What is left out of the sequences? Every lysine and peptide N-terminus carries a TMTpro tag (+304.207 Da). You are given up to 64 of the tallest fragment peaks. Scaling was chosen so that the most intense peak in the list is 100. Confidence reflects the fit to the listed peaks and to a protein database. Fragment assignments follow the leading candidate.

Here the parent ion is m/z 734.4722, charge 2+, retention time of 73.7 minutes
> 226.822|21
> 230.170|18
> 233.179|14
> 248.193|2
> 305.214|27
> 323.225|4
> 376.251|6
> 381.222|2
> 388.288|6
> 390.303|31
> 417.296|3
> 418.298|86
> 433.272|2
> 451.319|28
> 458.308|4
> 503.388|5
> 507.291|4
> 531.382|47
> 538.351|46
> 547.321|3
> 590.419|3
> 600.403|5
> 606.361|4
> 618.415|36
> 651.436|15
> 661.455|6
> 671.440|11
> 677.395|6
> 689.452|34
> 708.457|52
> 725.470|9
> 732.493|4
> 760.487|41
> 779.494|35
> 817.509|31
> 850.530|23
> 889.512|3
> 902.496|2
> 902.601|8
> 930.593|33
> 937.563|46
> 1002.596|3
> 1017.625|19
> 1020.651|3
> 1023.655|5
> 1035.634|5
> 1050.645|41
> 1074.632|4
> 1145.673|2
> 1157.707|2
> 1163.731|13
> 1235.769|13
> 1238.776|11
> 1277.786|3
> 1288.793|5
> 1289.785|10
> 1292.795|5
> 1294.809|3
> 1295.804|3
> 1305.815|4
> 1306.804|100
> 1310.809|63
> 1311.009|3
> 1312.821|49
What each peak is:
m/z 451.32: y1 +K
m/z 538.35: y2 +S
m/z 651.44: y3 +L
m/z 708.46: y4 +G
m/z 779.49: y5 +A
m/z 850.53: y6 +A
m/z 937.56: y7 +S
m/z 1050.65: y8 +L
m/z 418.30: b1 +L
m/z 531.38: b2 +L
m/z 618.42: b3 +S
m/z 689.45: b4 +A
m/z 760.49: b5 +A
m/z 817.51: b6 +G
m/z 930.59: b7 +L
m/z 1017.63: b8 +S
m/z 600.40: b3-H2O
m/z 671.44: b4-H2O
m/z 390.30: a1
m/z 503.39: a2
m/z 590.42: a3
m/z 661.46: a4
m/z 732.49: a5
m/z 902.60: a7
m/z 725.47: prec-H2O²⁺
m/z 305.21: intact tag
Peptide call: LLSAAGLSK, firm
PTMs: only the fixed ones | Elemental formula: C54[13C]14H120N12[15N]4O18 | Intensity explained: 64% | Bond coverage: 8 of 8 | Stretches of unproven order: none

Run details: Proteins were cut into peptides with trypsin. Instrument for these spectra: Orbitrap Fusion Lumos.